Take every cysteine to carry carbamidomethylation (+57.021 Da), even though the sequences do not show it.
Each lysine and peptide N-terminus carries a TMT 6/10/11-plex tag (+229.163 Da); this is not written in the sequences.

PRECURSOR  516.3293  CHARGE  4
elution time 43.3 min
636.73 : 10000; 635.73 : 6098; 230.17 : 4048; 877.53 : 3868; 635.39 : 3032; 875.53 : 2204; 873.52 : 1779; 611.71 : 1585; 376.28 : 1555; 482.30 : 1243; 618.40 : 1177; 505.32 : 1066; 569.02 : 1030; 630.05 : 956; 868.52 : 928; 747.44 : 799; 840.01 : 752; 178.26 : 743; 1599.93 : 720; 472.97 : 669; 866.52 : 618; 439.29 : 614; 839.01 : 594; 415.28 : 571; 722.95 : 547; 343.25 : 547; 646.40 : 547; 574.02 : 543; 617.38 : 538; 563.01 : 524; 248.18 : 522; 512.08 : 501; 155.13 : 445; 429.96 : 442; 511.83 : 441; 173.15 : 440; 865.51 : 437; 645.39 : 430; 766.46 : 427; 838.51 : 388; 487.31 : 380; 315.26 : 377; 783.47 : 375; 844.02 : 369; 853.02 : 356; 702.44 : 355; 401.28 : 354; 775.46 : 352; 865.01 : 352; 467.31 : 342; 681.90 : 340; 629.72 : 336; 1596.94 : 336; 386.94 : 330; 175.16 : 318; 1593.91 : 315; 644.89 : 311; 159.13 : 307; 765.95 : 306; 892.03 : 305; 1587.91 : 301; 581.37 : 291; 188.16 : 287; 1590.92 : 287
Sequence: LKEKEELEK (confidence 99%)
Mods: only the fixed ones | Calculated monoisotopic mass: 2061.2857 Da | Explained intensity: 26% | Backbone bonds with an ion: 7 of 8 | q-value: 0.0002 | Protein's organism: Cricetulus griseus
Peak labels: 376.28 -> y1 +K, 505.32 -> y2 +E, 618.40 -> y3 +L, 747.44 -> y4 +E, 617.38 -> y6++ +KE, 681.90 -> y7++ +E, 574.02 -> y8+++ +K, 343.25 -> b1 +L, 415.28 -> b3++ +KE, 439.29 -> b5+++ +KE, 722.95 -> b6++ +E, 482.30 -> b6+++, 844.02 -> b8++ +LE, 563.01 -> b8+++, 487.31 -> y2-H2O, 315.26 -> a1, 511.83 -> precursor-H2O++++, 512.08 -> precursor-NH3++++, 230.17 -> intact tag

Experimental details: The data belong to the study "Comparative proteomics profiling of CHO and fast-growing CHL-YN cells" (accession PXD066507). Origin (species): Cricetulus griseus. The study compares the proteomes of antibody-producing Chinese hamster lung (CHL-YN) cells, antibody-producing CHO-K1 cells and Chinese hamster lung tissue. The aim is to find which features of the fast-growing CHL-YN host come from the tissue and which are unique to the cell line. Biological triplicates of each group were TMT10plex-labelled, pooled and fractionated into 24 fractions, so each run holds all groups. Recorded for this sample: tmt channels: CHO-K1-IgG cells, CHL-YN-IgG cells, lung tissue (triplicates); fraction: 12. Proteolytic enzyme: trypsin. Mass spectrometer: Orbitrap Fusion Lumos. Fragmentation method: HCD.